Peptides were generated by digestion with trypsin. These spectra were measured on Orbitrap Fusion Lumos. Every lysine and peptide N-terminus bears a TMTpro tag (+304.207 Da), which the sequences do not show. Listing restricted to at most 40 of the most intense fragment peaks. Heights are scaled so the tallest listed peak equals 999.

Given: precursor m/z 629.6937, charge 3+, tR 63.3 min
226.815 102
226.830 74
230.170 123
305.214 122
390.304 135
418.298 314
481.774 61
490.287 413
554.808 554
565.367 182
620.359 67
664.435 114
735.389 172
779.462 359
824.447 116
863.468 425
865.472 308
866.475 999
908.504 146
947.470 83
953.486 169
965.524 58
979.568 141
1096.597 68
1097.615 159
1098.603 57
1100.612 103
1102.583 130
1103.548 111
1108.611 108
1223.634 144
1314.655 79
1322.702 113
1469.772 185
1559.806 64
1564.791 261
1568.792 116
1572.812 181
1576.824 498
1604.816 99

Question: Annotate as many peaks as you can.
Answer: 979.568 = y6, 490.287 = y6^2, 1108.611 = y7 +E, 554.808 = y7^2, 1223.634 = y8 +D, 1322.702 = y9 +V, 1469.772 = y10 +F, 735.389 = y10^2, 418.298 = b1 +I, 565.367 = b2 +F, 664.435 = b3 +V, 779.462 = b4 +D, 908.504 = b5 +E, 965.524 = b6 +G, 481.774 = y6-17^2, 390.304 = a1, 305.214 = cleaved tag

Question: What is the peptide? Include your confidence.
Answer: IFVDEGPSMKR (prob. 0.99)

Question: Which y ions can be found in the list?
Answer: y6, y7, y8, y9 and y10.

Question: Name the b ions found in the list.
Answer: b1, b2, b3, b4, b5 and b6.

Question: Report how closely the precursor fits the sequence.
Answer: Theoretical m/z = 629.6933, thus error = +0.6 ppm.